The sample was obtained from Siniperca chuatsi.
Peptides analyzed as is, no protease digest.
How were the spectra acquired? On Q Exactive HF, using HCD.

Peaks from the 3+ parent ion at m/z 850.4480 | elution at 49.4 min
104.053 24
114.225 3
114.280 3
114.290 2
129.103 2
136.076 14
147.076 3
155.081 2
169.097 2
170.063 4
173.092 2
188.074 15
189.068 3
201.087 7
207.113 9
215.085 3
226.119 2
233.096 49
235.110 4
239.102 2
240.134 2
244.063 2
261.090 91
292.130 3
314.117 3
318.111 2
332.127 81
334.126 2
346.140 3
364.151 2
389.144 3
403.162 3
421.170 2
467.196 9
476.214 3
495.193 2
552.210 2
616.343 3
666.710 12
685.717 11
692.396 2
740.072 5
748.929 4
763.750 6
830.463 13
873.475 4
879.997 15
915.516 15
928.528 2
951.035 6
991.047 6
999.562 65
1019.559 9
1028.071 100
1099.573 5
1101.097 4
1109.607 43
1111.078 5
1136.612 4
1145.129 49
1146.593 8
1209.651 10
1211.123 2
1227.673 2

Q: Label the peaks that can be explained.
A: 104.053 immonium M, 136.076 immonium Y, 147.076 y_1, 155.081 int GP, 169.097 int PA, 201.087 y_2-NH3, 207.113 int AY-CO, 226.119 int GPA, 233.096 a_2, 235.110 int AY, 240.134 int PAA, 261.090 b_2, 292.130 int AYG, 314.117 b_3-H2O, 332.127 b_3, 346.140 int EAY-H2O, 364.151 int EAY, 421.170 int EAYG, 467.196 a_4, 495.193 b_4, 552.210 b_5, 616.343 y_5, 692.396 y_11^2, 740.072 y_19^3, 748.929 y_12^2, 763.750 y_20^3, 830.463 y_13^2, 873.475 y_7, 879.997 y_14^2, 915.516 y_15^2, 951.035 y_16^2, 991.047 y_17-NH3^2, 999.562 y_17^2, 1019.559 y_18-NH3^2, 1028.071 y_18^2, 1099.573 y_9, 1101.097 y_19-NH3^2, 1109.607 y_19^2, 1136.612 y_20-NH3^2, 1145.129 y_20^2, 1209.651 y_21^2, 1227.673 y_10

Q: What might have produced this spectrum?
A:
  MEAYGPAAVYLRKPEKERIEAQ [firm, 99%]